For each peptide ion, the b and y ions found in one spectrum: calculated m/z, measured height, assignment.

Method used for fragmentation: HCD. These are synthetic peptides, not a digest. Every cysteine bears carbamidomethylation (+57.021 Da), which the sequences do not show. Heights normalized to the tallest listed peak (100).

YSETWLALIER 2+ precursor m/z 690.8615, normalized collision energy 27
175.119|8.9 <y1>
251.103|30.9 <b2>
304.162|17.7 <y2>
380.145|11.2 <b3>
417.246|29.8 <y3>
450.769|4.3 <y7²⁺>
481.193|17.5 <b4>
530.330|36.4 <y4>
601.367|100.0 <y5>
609.330|2.9 <y10²⁺>
667.272|5.1 <b5>
714.451|98.7 <y6>
780.356|6.9 <b6>
900.530|78.8 <y7>
964.477|3.3 <b8>
1001.578|68.2 <y8>
1130.620|42.0 <y9>
1217.652|28.0 <y10>

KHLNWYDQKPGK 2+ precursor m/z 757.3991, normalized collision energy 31
147.113|7.4 <y1>
204.134|9.3 <y2>
266.161|18.6 <b2>
301.187|100.0 <y3>
379.245|15.5 <b3>
429.282|10.0 <y4>
479.233|1.2 <b7²⁺>
493.288|3.7 <b4>
557.341|17.7 <y5>
607.309|2.0 <b9²⁺>
624.822|1.8 <y10²⁺>
655.836|5.0 <b10²⁺>
672.367|6.8 <y6>
679.367|6.7 <b5>
684.346|8.8 <b11²⁺>
693.352|56.0 <y11²⁺>
835.431|11.9 <y7>
842.431|6.7 <b6>
957.458|24.3 <b7>
1021.510|9.6 <y8>
1085.516|17.8 <b8>
1135.553|22.0 <y9>
1213.611|29.9 <b9>
1248.637|24.2 <y10>
1385.696|4.1 <y11>

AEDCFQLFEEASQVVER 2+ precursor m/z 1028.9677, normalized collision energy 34
175.119|20.7 <y1>
201.087|14.0 <b2>
304.162|10.8 <y2>
316.114|14.9 <b3>
403.230|17.3 <y3>
476.145|8.5 <b4>
502.298|11.5 <y4>
623.213|8.6 <b5>
630.357|7.5 <y5>
717.389|22.1 <y6>
751.272|5.3 <b6>
788.426|35.7 <y7>
864.356|4.7 <b7>
917.469|39.3 <y8>
1046.511|54.0 <y9>
1193.580|100.0 <y10>
1306.664|60.4 <y11>
1434.722|25.6 <y12>
1581.791|10.4 <y13>
1741.821|1.4 <y14>

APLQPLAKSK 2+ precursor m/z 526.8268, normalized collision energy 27
147.113|4.6 <y1>
169.097|19.3 <b2>
234.145|9.6 <y2>
282.181|15.0 <b3>
322.211|1.3 <y6²⁺>
362.240|3.7 <y3>
386.240|1.1 <y7²⁺>
410.240|38.5 <b4>
433.277|3.3 <y4>
442.782|7.2 <y8²⁺>
453.774|0.8 <b9²⁺>
491.308|67.6 <y9²⁺>
507.293|0.4 <b5>
546.361|2.1 <y5>
620.377|2.4 <b6>
643.414|100.0 <y6>
691.414|3.6 <b7>
771.472|15.5 <y7>
819.509|4.0 <b8>
884.556|20.1 <y8>
906.541|3.1 <b9>
981.609|1.8 <y9>

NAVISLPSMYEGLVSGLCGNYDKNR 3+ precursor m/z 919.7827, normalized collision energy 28
175.119|7.2 <y1>
186.087|37.4 <b2>
285.156|100.0 <b3>
398.240|12.2 <b4>
417.257|17.1 <y3>
485.272|8.2 <b5>
598.356|6.5 <b6>
866.411|9.2 <y7>
1080.496|82.1 <y19²⁺>
1137.038|10.7 <y20²⁺>
1180.554|35.1 <y21²⁺>
1196.548|10.6 <y10>
1237.096|29.1 <y22²⁺>
1283.580|27.7 <y11>
1382.648|7.5 <y12>
1552.754|9.6 <y14>
1681.796|8.8 <y15>

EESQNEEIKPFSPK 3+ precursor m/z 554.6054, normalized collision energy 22
147.113|0.2 <y1>
244.166|2.0 <y2>
259.092|9.8 <b2>
288.163|2.9 <y5²⁺>
331.198|0.7 <y3>
346.124|0.4 <b3>
352.211|10.1 <y6²⁺>
408.753|6.1 <y7²⁺>
473.274|10.4 <y8²⁺>
478.266|0.5 <y4>
537.795|26.3 <y9²⁺>
575.319|14.6 <y5>
588.226|1.0 <b5>
594.817|100.0 <y10²⁺>
658.846|22.9 <y11²⁺>
702.362|93.3 <y12²⁺>
717.269|0.2 <b6>
766.883|3.7 <y13²⁺>
816.498|1.0 <y7>
846.311|0.2 <b7>
959.395|0.2 <b8>
1074.583|0.2 <y9>

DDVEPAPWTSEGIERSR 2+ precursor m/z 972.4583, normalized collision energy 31
175.119|2.8 <y1>
231.061|2.4 <b2>
262.151|3.0 <y2>
330.130|10.7 <b3>
418.252|6.7 <y3>
459.172|2.6 <b4>
659.331|19.3 <y11²⁺>
717.400|12.2 <y6>
743.376|93.5 <y13²⁺>
807.897|6.2 <y14²⁺>
857.431|100.0 <y15²⁺>
914.945|61.5 <y16²⁺>
933.475|3.3 <y8>
1034.522|2.0 <y9>
1317.655|2.7 <y11>

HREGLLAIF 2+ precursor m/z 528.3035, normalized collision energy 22
166.086|9.2 <y1>
279.170|11.8 <y2>
294.167|0.9 <b2>
297.161|0.2 <b5²⁺>
350.207|1.2 <y3>
353.703|3.1 <b6²⁺>
389.222|46.8 <b7²⁺>
423.210|0.3 <b3>
445.764|100.0 <b8²⁺>
463.292|0.5 <y4>
593.315|2.0 <b5>
706.399|5.1 <b6>
762.440|0.3 <y7>
777.437|28.7 <b7>
890.521|8.6 <b8>
918.541|0.5 <y8>

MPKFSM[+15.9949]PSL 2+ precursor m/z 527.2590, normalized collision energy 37
132.102|34.7 <y1>
219.134|33.9 <y2>
229.101|5.0 <b2>
316.187|100.0 <y3>
357.195|14.8 <b3>
369.669|3.1 <b6²⁺>
463.222|3.4 <y4>
504.264|14.2 <b4>
591.296|13.8 <b5>
738.331|42.9 <b6>
825.417|11.4 <y7>
922.470|21.6 <y8>

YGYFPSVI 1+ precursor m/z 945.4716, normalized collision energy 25
231.170|5.8 <y2>
384.155|19.6 <b3>
415.255|100.0 <y4>
562.324|16.8 <y5>
814.377|14.2 <b7>

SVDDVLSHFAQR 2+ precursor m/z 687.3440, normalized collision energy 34
175.119|14.2 <y1>
187.108|40.3 <b2>
302.135|18.0 <b3>
303.178|6.2 <y2>
373.191|8.1 <y6²⁺>
374.215|17.5 <y3>
417.162|48.9 <b4>
429.733|9.3 <y7²⁺>
479.267|10.0 <y8²⁺>
516.230|11.3 <b5>
521.283|31.3 <y4>
536.259|0.5 <b10²⁺>
536.780|10.2 <y9²⁺>
594.294|20.4 <y10²⁺>
629.314|2.4 <b6>
643.828|3.7 <y11²⁺>
658.342|41.0 <y5>
716.346|1.5 <b7>
745.374|100.0 <y6>
853.405|2.1 <b8>
858.458|83.8 <y7>
957.526|16.6 <y8>
1000.473|1.7 <b9>
1071.510|1.3 <b10>
1072.553|15.7 <y9>
1187.580|43.6 <y10>
1199.569|0.9 <b11>

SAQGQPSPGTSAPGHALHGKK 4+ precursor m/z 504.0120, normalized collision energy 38
147.113|24.3 <y1>
159.076|50.6 <b2>
275.208|12.9 <y2>
287.135|21.4 <b3>
332.229|32.6 <y3>
344.156|15.0 <b4>
395.738|13.4 <y7²⁺>
453.249|15.6 <y14³⁺>
469.288|25.9 <y4>
472.215|34.5 <b5>
472.775|63.6 <y9²⁺>
508.293|14.0 <y10²⁺>
551.809|11.9 <y11²⁺>
569.268|8.0 <b6>
582.372|10.5 <y5>
602.333|10.9 <y12²⁺>
630.844|35.3 <y13²⁺>
653.409|23.6 <y6>
679.370|69.4 <y14²⁺>
771.413|7.8 <y16²⁺>
790.468|15.2 <y7>
847.490|12.1 <y8>
944.542|100.0 <y9>
1015.580|9.9 <y10>
1102.612|12.4 <y11>

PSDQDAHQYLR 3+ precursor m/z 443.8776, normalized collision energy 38
175.119|75.9 <y1>
185.092|17.0 <b2>
288.203|20.5 <y2>
300.119|8.0 <b3>
358.696|42.1 <y5²⁺>
376.154|2.7 <b7²⁺>
394.214|18.0 <y6²⁺>
428.178|7.9 <b4>
451.266|58.1 <y3>
451.728|7.9 <y7²⁺>
515.757|4.7 <y8²⁺>
543.205|11.3 <b5>
573.270|7.0 <y9²⁺>
579.325|100.0 <y4>
614.242|4.3 <b6>
616.786|10.0 <y10²⁺>
716.384|44.5 <y5>
787.421|35.9 <y6>
902.448|34.0 <y7>
1030.506|5.7 <y8>

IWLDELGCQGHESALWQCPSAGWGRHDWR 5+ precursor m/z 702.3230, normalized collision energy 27
175.119|4.1 <y1>
205.100|0.8 <y4³⁺>
300.171|20.2 <b2>
361.198|31.6 <y2>
413.255|2.1 <b3>
442.215|13.4 <y11³⁺>
495.558|8.5 <y12³⁺>
528.282|1.6 <b4>
535.257|2.4 <y8²⁺>
538.244|2.4 <y13³⁺>
570.776|3.4 <y9²⁺>
600.271|1.1 <y14³⁺>
614.292|6.5 <y10²⁺>
657.324|4.6 <b5>
662.818|100.0 <y11²⁺>
742.834|36.9 <y12²⁺>
770.408|2.8 <b6>
798.363|6.8 <y20³⁺>
798.859|19.5 <b14²⁺>
806.863|14.5 <y13²⁺>
855.401|9.7 <b15²⁺>
899.903|3.4 <y14²⁺>
913.400|2.8 <y23³⁺>
948.441|4.2 <b16²⁺>
951.094|2.0 <y24³⁺>
1032.451|1.7 <y26³⁺>